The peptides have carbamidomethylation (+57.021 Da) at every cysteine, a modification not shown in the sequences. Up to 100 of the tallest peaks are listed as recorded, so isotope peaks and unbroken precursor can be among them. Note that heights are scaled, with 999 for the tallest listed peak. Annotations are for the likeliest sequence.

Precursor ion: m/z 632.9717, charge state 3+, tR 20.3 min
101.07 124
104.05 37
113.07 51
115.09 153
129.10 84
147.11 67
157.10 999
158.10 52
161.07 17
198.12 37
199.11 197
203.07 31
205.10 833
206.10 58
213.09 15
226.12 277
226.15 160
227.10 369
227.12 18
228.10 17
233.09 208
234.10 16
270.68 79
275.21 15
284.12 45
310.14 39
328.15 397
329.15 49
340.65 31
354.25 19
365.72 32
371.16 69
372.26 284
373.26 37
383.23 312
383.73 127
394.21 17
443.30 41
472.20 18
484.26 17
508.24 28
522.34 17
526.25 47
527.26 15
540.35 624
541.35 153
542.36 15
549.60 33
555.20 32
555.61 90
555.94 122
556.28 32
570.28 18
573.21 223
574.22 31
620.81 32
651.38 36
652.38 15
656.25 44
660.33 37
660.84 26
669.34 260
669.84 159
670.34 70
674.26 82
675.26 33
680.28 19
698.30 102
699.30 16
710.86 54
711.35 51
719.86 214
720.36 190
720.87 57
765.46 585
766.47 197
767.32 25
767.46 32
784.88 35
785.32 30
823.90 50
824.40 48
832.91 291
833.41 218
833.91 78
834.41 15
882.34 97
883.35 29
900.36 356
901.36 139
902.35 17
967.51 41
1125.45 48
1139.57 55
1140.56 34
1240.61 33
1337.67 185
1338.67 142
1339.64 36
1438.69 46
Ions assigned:
  147.11 y1 +K
  275.21 y2 +K
  372.26 y3 +P
  443.30 y4 +A
  540.35 y5 +P
  270.68 y5++
  765.46 y7 +PQ
  383.23 y7++
  967.51 y9 +SD
  484.26 y9++
  1139.57 y11 +GD
  570.28 y11++
  1240.61 y12 +T
  620.81 y12++
  1337.67 y13 +P
  669.34 y13++
  719.86 y14++ +T
  832.91 y16++ +PE
  555.61 y16+++
  233.09 b2 +TM
  129.10 y1-H2O
  354.25 y3-H2O
  651.38 y6-NH3
  660.33 y13-H2O++
  710.86 y14-H2O++
  823.90 y16-H2O++
  205.10 a2
  198.12 int. PQ-CO
  199.11 int. TP
  203.07 int. DS
  213.09 int. DP
  226.12 int. PQ
  226.15 int. PK
  227.10 int. PE
  310.14 int. PET-H2O
  328.15 int. PET
  371.16 int. PTGD
  394.21 int. PQPA
  526.25 int. PETPT
  573.21 int. PTGDSD
  101.07 immonium Q
  104.05 immonium M
  206.10 a2 13C
  227.12 int. PQ 13C
  228.10 int. PE 13C
  234.10 b2 13C
  329.15 int. PET 13C
  373.26 y3 13C
  383.73 y7++ 13C
  541.35 y5 13C
  542.36 y5 13C2
  555.94 y16+++ 13C
  556.28 y16+++ 13C2
  574.22 int. PTGDSD 13C
  652.38 y6-NH3 13C
  669.84 y13++ 13C
  670.34 y13++ 13C2
  711.35 y14-H2O++ 13C
  720.36 y14++ 13C
  720.87 y14++ 13C2
  766.47 y7 13C
  824.40 y16-H2O++ 13C
  833.41 y16++ 13C
  833.91 y16++ 13C2
  834.41 y16++ 13C3
  1140.56 y11 13C
  1338.67 y13 13C
Likeliest peptide: TMPETPTGDSDPQPAPKK (0.99)
Modified residues: none
Error: -0.1 ppm
Share of listed intensity explained: 76%
Cleavages seen: 12 of 17
From protein: Sperm protein associated with the nucleus on the X chromosome B1 (SPANXB1, Q9NS25)
Protein positions: 30-47
Organism: Homo sapiens
Observed mass: 1895.893 Da
Residues whose order the peaks leave open: T1-M2, P3-E4, G8-D9, S10-D11, P12-Q13

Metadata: Sample species: Homo sapiens. Conditions of this sample: material: ejaculated spermatozoa. Peptides were produced with trypsin as the protease. Ion dissociation was performed by HCD.